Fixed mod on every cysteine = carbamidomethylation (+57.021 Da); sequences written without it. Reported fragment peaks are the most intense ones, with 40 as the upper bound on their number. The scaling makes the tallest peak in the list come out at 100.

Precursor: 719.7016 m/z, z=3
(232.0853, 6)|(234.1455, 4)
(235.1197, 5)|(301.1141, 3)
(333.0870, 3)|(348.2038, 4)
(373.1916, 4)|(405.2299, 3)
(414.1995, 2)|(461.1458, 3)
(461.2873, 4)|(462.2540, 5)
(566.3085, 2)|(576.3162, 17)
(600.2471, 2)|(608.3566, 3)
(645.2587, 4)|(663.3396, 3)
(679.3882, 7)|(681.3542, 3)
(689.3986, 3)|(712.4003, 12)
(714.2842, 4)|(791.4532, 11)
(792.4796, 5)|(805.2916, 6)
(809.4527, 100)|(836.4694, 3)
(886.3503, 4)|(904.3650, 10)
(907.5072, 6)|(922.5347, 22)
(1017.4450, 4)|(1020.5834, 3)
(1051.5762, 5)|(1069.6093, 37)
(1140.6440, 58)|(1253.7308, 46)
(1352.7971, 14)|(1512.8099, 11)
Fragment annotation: y2 +SK = 234.15 | y4 +LD = 462.25 | y6 +HI = 712.40 | y7 +P = 809.45 | y7++ = 405.23 | y8 +L = 922.53 | y9 +F = 1069.61 | y10 +A = 1140.64 | y11 +L = 1253.73 | y12 +V = 1352.80 | y13 +C = 1512.81 | b6 = 645.26 | b7 +C = 805.29 | b8 +V = 904.37 | b9 +L = 1017.45 | y7-H2O = 791.45 | b8-H2O = 886.35 | PH internal = 235.12 | GDQ internal = 301.11 | CGD internal = 333.09 | LPH internal = 348.20 | LCV internal = 373.19 | GDQL internal = 414.20 | CGDQ internal = 461.15 | LPHI internal = 461.29 | PHILD internal = 576.32
Possible sequences:
1. ACGDQLCVLAFLPHILDSK [0.99]
Monoisotopic mass: 2156.0758 Da; Mass error: +3.3 ppm; Cleavages seen: 10 of 18; Neutral mass: 2156.083 Da

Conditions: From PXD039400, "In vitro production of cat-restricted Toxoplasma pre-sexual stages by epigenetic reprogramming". Species in the dataset: Homo sapiens and Toxoplasma gondii RH. Infected human fibroblasts were lysed in cell lysis buffer. Proteins were stacked on a NuPAGE gel and digested in-gel with trypsin. NanoLC-MS/MS used a 200 cm µPAC column, a 360-min gradient and a Q Exactive HF. Sample conditions: strain: RH AP2XII-1 mAID / AP2XI-2 mAID; material: infected human foreskin fibroblast cells; genotype: AP2XII-1 and AP2XI-2 conditional double knockdown (auxin-inducible degron); treatment: indole-3-acetic acid (AP2 depletion); time: 48 h; medium: DMEM with 10% fetal bovine serum. For digestion, trypsin was used. These spectra were measured on Q Exactive HF.